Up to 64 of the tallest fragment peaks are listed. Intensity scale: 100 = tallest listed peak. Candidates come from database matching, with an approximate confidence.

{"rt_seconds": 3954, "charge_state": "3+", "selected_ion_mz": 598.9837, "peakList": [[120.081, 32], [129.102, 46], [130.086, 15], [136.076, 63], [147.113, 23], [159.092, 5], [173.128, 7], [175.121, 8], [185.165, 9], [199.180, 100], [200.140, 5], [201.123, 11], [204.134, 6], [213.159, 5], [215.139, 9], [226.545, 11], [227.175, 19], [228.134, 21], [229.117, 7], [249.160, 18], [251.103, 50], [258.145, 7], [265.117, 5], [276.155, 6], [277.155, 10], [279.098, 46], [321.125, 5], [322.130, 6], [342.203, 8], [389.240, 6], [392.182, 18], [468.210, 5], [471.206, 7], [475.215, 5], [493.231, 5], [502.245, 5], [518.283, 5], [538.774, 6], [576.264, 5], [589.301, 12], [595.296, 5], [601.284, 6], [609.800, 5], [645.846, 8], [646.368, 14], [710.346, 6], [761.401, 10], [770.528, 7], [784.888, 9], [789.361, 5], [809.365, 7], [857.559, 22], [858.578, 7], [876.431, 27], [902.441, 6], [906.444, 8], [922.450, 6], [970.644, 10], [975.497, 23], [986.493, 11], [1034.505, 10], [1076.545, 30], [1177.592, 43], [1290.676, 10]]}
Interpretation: LIDYLTTVDDKELEK (99%)
Chemical formula: C80H131N17O29
Monoisotopic mass: 1793.9299 Da
Precursor error: -0.3 ppm
Share of listed intensity explained: 70%
Bond coverage: 12 of 14
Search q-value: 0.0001
From protein: ATPase family protein associated with various cellular activities (AAA) (Ferpe_1504, H9UDI0)
Measured neutral mass: 1793.929 Da
Stretches of unproven order: D10-K11
Peak assignments:
ion	m/z
y1	147.113
y2	276.155
y3	389.240
y4	518.283
y6	761.401
y7	876.431
y8	975.497
y9	1076.545
y9++	538.774
y10	1177.592
y10++	589.301
y11	1290.676
y11++	645.846
y13++	784.888
b2	227.175
b3	342.203
y1-H2O	129.102
y1-NH3	130.086
y2-H2O	258.145
a2	199.180
TV-CO internal	173.128
TV internal	201.123
LT internal	215.139
ID internal	229.117
YL-CO internal	249.160
DY-CO internal	251.103
YL internal	277.155
DY internal	279.098
IDY internal	392.182
DYLT internal	493.231
Imm-Y	136.076

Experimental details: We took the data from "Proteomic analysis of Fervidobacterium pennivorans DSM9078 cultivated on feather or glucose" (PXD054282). This sample is of Fervidobacterium pennivorans DSM 9078 origin. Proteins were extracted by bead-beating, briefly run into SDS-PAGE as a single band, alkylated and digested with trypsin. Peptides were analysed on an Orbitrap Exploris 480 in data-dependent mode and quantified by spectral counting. Sample details: strain: DSM 9078; genome: CP003260. Cleavage enzyme: trypsin. Recorded on Orbitrap Exploris 480.